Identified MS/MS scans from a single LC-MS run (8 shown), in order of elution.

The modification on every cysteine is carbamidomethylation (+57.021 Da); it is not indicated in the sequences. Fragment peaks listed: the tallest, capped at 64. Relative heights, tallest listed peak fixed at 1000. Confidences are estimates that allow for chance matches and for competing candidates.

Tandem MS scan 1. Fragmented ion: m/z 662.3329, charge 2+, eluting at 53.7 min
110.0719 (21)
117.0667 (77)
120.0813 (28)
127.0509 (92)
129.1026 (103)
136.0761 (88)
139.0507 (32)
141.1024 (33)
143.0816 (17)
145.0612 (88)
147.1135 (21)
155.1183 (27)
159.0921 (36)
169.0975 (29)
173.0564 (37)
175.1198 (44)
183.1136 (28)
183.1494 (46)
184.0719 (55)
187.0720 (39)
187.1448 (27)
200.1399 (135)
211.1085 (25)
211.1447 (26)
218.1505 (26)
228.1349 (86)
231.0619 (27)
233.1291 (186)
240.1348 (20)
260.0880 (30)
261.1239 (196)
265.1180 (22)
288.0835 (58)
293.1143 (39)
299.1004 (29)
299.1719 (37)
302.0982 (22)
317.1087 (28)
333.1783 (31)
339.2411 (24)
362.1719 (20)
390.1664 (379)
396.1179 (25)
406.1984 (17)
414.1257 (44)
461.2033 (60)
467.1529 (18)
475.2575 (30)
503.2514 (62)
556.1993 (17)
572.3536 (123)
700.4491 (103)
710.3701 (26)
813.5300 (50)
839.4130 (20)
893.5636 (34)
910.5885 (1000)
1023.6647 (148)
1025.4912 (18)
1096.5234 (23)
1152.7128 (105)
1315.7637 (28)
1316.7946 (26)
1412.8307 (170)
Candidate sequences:
- NLAWEYTIDAK (very likely)
Monoisotopic mass: 1322.6507 Da
Stretches of unproven order: N1-L2, Y6-I8
Ion assignments:
ion	m/z
a2	200.1399
y1-H2O	129.1026
Y immonium	136.0761
b2	228.1349
b3	299.1719
W immonium	159.0921
y3	333.1783
y6	710.3701
y2	218.1505
b2-NH3	211.1085
y9	1096.5234
y1	147.1135
y7	839.4130
y8	1025.4912
Another precursor seems to contribute: GSGDDAAPYEIPLKGIVQR [z=3] - b2 145.0612, y1 175.1198, b4 317.1087, y5 572.3536, y6 700.4491, y7 813.5300, y8 910.5885, y9 1023.6647, y10 1152.7128, y12 1412.8307

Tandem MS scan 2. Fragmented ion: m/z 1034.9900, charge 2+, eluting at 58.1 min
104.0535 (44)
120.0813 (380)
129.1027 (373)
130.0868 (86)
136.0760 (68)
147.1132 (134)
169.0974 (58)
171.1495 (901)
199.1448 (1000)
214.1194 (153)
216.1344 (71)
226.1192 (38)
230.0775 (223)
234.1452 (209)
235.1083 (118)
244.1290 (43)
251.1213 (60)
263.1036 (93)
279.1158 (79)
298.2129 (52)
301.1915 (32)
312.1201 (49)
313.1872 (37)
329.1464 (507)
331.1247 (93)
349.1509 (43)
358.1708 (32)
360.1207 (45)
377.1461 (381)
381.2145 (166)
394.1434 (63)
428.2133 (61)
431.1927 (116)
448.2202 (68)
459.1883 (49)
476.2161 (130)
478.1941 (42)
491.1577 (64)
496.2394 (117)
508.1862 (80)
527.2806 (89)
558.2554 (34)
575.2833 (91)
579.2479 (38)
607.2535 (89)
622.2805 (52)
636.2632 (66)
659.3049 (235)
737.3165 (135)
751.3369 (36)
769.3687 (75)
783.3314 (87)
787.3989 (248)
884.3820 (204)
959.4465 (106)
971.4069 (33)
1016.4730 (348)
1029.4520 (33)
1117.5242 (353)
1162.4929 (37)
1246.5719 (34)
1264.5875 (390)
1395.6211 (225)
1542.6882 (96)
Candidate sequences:
- VVVNDFMFTGGDKYDFSK (near certain)
Monoisotopic mass: 2067.9612 Da
Stretches of unproven order: N4-D5, G11-D12
Ion assignments:
ion	m/z
b2	199.1448
a2	171.1495
internal VND	329.1464
y11	1264.5875
internal NDF	377.1461
F immonium	120.0813
y1-H2O	129.1027
y10	1117.5242
y9	1016.4730
y6	787.3989
y5	659.3049
y12	1395.6211
internal ND	230.0775
y2	234.1452
y3	381.2145
internal VN	214.1194
y1	147.1132
internal VNDF	476.2161
internal FS	235.1083
y4	496.2394
y8	959.4465
y13	1542.6882
internal DF	263.1036
internal TGGD	331.1247
b5	527.2806
y1-NH3	130.0868
internal NDFM	508.1862
internal FM	279.1158
y2-H2O	216.1344
Y immonium	136.0760
internal DFM	394.1434
internal VVND	428.2133
internal FM-CO	251.1213
b3	298.2129
M immonium	104.0535
internal DK	244.1290
internal VVN	313.1872
y11-H2O	1246.5719
internal GGDK	358.1708

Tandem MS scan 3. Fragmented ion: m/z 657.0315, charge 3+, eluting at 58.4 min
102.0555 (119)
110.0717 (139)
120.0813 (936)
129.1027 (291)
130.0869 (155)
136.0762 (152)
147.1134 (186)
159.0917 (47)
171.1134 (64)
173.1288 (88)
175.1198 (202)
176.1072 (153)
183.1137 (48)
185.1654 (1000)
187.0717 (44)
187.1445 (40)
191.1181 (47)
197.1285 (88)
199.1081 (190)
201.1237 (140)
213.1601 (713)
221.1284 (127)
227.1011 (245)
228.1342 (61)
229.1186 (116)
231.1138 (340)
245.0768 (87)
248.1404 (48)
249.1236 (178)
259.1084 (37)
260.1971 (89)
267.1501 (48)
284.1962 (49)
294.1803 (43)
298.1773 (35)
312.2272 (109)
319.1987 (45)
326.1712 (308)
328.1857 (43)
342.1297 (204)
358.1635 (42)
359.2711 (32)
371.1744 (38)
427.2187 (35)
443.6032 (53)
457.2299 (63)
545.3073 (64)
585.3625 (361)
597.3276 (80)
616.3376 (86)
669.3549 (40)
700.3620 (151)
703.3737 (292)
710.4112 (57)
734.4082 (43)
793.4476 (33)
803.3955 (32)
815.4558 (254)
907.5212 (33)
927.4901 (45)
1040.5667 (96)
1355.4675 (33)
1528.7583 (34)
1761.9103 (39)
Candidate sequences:
- VIVLDEPTSSLTEPEVIK (very likely)
Monoisotopic mass: 1968.0667 Da
Stretches of unproven order: V1-I2, L4-L11, T12-E13, P14-E15
Ion assignments:
ion	m/z
a2	185.1654
b2	213.1601
y5	585.3625
internal PEV	326.1712
y1-H2O	129.1027
y7	815.4558
internal DEP	342.1297
y1	147.1134
y1-NH3	130.0869
E immonium	102.0555
b3	312.2272
y2	260.1971
internal VLDE	457.2299
internal VLD	328.1857
internal LDE	358.1635
y3	359.2711

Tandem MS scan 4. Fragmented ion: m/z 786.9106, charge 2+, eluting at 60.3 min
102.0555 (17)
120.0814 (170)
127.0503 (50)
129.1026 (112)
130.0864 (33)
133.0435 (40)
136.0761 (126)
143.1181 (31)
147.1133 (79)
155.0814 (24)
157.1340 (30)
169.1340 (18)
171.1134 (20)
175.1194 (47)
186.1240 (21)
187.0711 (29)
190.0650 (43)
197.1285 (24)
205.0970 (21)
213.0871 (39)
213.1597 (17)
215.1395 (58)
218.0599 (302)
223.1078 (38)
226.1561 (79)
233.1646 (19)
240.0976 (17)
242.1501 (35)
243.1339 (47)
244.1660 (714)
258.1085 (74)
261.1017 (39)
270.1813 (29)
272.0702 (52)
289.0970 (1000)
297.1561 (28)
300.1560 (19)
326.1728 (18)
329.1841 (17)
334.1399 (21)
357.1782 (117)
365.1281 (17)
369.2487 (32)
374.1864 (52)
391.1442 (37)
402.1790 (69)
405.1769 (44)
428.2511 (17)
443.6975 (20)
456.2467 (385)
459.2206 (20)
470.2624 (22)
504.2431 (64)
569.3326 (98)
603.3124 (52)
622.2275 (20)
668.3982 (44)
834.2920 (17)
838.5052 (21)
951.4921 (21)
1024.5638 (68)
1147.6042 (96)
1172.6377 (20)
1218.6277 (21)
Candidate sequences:
- CGALFGEAVVIPDPK (near certain)
Monoisotopic mass: 1571.8018 Da
Stretches of unproven order: C1-G2, G6-E7, A8-V9, P12-D13
Ion assignments:
ion	m/z
b3	289.0970
y2	244.1660
y4	456.2467
b2	218.0599
F immonium	120.0814
internal GEAV	357.1782
y1-H2O	129.1026
y5	569.3326
y1	147.1133
y2-H2O	226.1561
internal GEA	258.1085
b4	402.1790
y10	1024.5638
a4	374.1864
y6	668.3982
internal FGEA	405.1769
a2	190.0650
a1	133.0435
internal PD	213.0871
a3	261.1017
internal GAL	242.1501
y1-NH3	130.0864
internal AV-CO	143.1181
internal AVV	270.1813
internal GE	187.0711
internal FGE	334.1399
y8	838.5052
internal FG	205.0970
internal AV	171.1134
internal EAV	300.1560
internal IPD	326.1728
internal VI	213.1597
E immonium	102.0555
internal GEA-H2O	240.0976

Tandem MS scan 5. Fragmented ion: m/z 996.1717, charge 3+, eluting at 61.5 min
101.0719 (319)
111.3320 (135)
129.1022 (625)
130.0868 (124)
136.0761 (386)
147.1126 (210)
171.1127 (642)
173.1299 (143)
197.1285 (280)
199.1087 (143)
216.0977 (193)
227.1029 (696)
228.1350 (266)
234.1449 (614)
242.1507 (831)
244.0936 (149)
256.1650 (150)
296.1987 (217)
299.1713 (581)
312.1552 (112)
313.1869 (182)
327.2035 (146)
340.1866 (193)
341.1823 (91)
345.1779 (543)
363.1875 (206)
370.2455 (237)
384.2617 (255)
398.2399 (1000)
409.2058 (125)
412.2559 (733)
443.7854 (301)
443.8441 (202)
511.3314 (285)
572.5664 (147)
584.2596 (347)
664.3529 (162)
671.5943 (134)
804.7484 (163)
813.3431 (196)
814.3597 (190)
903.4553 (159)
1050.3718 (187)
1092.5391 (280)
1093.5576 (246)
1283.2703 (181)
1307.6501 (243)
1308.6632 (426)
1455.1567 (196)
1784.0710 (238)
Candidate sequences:
- VAAIGVPELEDTQNEISQTAQQSTIESK (very likely)
Monoisotopic mass: 2985.4779 Da
Stretches of unproven order: V1-A2, I4-G5, P7-I16, S17-Q22, S23-I25
Ion assignments:
ion	m/z
b3	242.1507
b5	412.2559
b2	171.1127
y1-H2O	129.1022
y2	234.1449
y3-H2O	345.1779
internal PELED	584.2596
Q immonium	101.0719
b6	511.3314
a5	384.2617
y12	1307.6501
y1	147.1126
y3	363.1875
internal PEL	340.1866
internal AAIG	313.1869
y6	664.3529
internal AAI	256.1650
y1-NH3	130.0868

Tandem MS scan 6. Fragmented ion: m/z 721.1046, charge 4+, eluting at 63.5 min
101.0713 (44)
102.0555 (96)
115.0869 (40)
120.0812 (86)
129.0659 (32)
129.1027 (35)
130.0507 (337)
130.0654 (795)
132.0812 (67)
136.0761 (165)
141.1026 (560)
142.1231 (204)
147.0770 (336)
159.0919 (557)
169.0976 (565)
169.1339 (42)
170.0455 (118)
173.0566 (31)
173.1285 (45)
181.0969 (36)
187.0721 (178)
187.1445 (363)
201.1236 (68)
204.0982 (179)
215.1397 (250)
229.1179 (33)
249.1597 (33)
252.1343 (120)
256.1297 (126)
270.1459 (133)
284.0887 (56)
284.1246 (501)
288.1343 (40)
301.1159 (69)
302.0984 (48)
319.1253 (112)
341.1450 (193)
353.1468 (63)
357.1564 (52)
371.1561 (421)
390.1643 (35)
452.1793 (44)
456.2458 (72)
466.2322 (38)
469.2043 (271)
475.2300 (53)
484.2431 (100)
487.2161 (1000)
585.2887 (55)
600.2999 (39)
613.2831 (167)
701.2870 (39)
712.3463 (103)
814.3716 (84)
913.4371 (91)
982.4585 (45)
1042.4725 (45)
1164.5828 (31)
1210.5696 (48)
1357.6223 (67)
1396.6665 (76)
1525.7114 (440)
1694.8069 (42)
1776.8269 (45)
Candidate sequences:
- ITPASDIEVIDREGNEPATWSIPADGQ (very likely)
Monoisotopic mass: 2880.3777 Da
Stretches of unproven order: I1-T2, P3-D6, I7-S21
Ion assignments:
ion	m/z
y5	487.2161
W immonium	159.0919
internal PAD	284.1246
internal PASD	371.1561
a2	187.1445
y1-NH3	130.0507
y1	147.0770
y5-H2O	469.2043
b2	215.1397
internal NEP	341.1450
y2	204.0982
y2-NH3	187.0721
internal PASDIE	613.2831
internal TPA	270.1459
internal PAS	256.1297
internal TPA-H2O	252.1343
y3	319.1253
internal PASDI	484.2431
E immonium	102.0555
y3-H2O	301.1159
b6	585.2887
y3-NH3	302.0984
Q immonium	101.0713
y6	600.2999
y4	390.1643
y1-H2O	129.0659

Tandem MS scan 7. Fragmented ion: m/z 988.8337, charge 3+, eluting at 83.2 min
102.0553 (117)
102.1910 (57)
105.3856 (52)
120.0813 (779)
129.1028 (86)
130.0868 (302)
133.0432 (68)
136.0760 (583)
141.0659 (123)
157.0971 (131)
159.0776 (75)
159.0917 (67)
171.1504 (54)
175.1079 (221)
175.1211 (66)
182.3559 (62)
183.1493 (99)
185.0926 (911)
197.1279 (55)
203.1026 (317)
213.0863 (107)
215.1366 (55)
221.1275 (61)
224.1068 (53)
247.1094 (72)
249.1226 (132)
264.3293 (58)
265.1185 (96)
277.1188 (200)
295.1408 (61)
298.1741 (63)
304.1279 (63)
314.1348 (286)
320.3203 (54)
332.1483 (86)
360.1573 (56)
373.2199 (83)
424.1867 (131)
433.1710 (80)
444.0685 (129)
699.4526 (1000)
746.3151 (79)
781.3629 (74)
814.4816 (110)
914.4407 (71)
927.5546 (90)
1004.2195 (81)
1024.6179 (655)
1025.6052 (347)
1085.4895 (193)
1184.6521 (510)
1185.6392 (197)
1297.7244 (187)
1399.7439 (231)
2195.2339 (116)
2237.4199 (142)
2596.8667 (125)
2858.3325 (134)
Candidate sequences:
- TTEYGTFFEFETLTLCPIDTRPVVK (very likely)
Monoisotopic mass: 2963.4627 Da
Stretches of unproven order: Y4-T14, T20-K25
Ion assignments:
ion	m/z
y6	699.4526
b2-H2O	185.0926
F immonium	120.0813
y9	1024.6179
Y immonium	136.0760
y10	1184.6521
b2	203.1026
y1-NH3	130.0868
b3-H2O	314.1348
a2	175.1079
internal FE	277.1188
y11	1297.7244
internal TF	249.1226
internal FFE	424.1867
internal GT-H2O	141.0659
E immonium	102.0553
y7	814.4816
y8	927.5546
b3	332.1483
y1-H2O	129.1028
internal GT	159.0776
C(cam) immonium	133.0432
internal TF-CO	221.1275
internal PV	197.1279

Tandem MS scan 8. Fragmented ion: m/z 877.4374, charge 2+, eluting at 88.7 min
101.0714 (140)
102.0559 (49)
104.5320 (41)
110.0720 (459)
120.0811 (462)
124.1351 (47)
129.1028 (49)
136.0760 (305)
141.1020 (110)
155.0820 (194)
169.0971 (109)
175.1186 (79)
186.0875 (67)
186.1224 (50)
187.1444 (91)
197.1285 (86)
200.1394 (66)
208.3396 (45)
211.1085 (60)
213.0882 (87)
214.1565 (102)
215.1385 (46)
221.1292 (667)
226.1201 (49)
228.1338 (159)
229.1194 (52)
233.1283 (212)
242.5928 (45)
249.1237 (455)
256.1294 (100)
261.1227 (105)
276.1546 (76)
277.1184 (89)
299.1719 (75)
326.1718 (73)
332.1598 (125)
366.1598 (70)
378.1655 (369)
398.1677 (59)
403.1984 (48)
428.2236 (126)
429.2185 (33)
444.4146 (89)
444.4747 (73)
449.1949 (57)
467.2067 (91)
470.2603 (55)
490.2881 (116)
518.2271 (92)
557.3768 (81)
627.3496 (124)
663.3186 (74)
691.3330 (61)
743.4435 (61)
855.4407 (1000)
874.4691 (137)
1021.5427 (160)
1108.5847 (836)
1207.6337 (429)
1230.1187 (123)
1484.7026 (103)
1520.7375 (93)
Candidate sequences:
- ETANMVSFMADVIGIR (very likely)
Monoisotopic mass: 1752.8539 Da
Stretches of unproven order: E1-M5, A10-D11, V12-I15
Ion assignments:
ion	m/z
y10	1108.5847
F immonium	120.0811
y11	1207.6337
y9	1021.5427
y8	874.4691
b2-H2O	213.0882
y5	557.3768
y1	175.1186
y7	743.4435
b4-H2O	398.1677
a1	102.0559

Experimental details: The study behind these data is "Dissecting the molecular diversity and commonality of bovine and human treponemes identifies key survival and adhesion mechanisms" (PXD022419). Recorded for this sample: material: cell pellet. Peptides were generated by digestion with trypsin. Measured on Q Exactive.